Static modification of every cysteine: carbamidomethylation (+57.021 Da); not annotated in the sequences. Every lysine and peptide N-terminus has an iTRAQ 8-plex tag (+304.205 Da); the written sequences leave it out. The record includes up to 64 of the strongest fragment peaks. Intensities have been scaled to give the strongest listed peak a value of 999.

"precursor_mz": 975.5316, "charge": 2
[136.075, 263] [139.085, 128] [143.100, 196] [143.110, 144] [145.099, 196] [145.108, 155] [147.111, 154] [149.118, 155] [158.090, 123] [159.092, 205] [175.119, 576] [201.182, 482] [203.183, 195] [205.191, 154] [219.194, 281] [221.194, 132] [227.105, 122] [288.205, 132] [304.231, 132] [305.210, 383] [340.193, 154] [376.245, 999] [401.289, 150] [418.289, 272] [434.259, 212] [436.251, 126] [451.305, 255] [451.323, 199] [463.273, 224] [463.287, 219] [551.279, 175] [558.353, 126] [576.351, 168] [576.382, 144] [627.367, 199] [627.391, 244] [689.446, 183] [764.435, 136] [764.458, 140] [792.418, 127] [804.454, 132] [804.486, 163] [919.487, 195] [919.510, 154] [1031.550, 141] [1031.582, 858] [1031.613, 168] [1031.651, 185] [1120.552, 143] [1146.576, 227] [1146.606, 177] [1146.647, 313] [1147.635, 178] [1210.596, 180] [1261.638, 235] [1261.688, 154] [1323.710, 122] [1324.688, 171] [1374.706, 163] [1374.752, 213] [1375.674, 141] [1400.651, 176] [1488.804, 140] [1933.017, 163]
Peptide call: ASLLDDYQLPEILR
Estimated confidence: 0.90
PTMs: only the fixed ones
Formula: C81[13C]7H144N21[15N]O27
Precursor mass error: -14.9 ppm
Explained intensity: 39%
Backbone bonds with an ion: 10 of 13
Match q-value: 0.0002
Observed mass: 1949.049 Da
Stretches of unproven order: Y7-L9, P10-E11
Interpreted peaks:
immonium Y	136.075
y1-NH3	158.090
y1	175.119
y2	288.205
cleaved tag	305.210
b1	376.245
y3	401.289
b2	463.287
b3-H2O	558.353
y5	627.391
b4	689.446
b5	804.486
b6	919.510
y8	1031.582
y9	1146.606
y10	1261.638
b9	1323.710
y11	1374.706

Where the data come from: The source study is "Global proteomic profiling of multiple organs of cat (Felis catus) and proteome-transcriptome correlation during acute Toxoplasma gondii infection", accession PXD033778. The sample originates from Felis catus. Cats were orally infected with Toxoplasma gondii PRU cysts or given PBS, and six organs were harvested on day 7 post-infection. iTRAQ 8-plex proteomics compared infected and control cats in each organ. The sample: time: 7 days post-infection. Proteins were proteolysed with trypsin. Acquisition was done on TripleTOF 5600.